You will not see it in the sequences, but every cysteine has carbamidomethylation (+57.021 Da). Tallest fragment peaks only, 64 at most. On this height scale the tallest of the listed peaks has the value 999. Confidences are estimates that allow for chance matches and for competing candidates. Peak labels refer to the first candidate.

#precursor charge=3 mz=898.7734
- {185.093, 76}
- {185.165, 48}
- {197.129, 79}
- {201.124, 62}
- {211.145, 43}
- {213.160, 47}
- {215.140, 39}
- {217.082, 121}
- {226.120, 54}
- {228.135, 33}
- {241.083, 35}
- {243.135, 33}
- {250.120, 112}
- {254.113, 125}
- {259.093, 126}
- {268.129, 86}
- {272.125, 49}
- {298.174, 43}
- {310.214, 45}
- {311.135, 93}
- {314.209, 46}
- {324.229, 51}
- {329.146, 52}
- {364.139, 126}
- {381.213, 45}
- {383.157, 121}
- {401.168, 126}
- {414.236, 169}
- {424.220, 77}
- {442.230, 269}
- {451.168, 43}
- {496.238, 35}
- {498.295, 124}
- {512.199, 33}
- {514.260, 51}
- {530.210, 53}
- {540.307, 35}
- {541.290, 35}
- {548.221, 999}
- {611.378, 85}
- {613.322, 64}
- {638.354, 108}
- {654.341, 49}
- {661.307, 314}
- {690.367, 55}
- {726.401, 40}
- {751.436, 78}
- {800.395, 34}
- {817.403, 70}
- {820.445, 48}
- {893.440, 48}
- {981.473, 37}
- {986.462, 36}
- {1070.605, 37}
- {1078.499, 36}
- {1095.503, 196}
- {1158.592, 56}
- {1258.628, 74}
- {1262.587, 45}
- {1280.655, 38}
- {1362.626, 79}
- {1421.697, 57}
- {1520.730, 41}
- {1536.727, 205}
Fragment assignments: {"364.139": "y3 +SEE", "451.168": "y4 +S", "548.221": "y5 +P", "661.307": "y6 +L", "1158.592": "y11", "272.125": "b3 +EAA", "329.146": "b4 +G", "442.230": "b5 +L", "638.354": "b7 +PV", "751.436": "b8 +L", "1258.628": "b12", "1421.697": "b13 +Y", "1536.727": "b14 +D", "259.093": "y2-H2O", "530.210": "y5-H2O", "254.113": "b3-H2O", "311.135": "b4-H2O", "424.220": "b5-H2O", "414.236": "a5", "185.093": "internal PS", "185.165": "internal VL-CO", "197.129": "internal PV", "211.145": "internal LP", "213.160": "internal VL", "215.140": "internal LT", "217.082": "internal SE", "310.214": "internal LPV", "314.209": "internal VLT", "401.168": "internal DPST", "498.295": "internal PSTIV", "540.307": "internal PVLTE", "611.378": "internal PSTIVL"}
Possible peptides:
- EAAGLPVLTENYYDPSTIVLPSSEE - 0.99
Modifications: none | Calculated mass: 2693.2960 Da | Bond coverage: 12 of 24 | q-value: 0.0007 | Source protein: NADH dehydrogenase [ubiquinone] 1 beta subcomplex subunit 11, mitochondrial (ndufb11, Q1LYN0) | Residues: 126-150 | Neutral mass: 2693.298 Da | Order not shown by the fragments: E1-A3, P6-V7, T9-Y12, P15-V19, S23-E25

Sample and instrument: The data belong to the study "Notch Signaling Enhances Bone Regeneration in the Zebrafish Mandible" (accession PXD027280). Derived from Danio rerio. The sample: material: regenerating mandible tissue. The sample was digested using trypsin. Instrument | Q Exactive HF. Peaks come from MaxQuant's processed lists, in which most multiply charged fragments are given as 1+.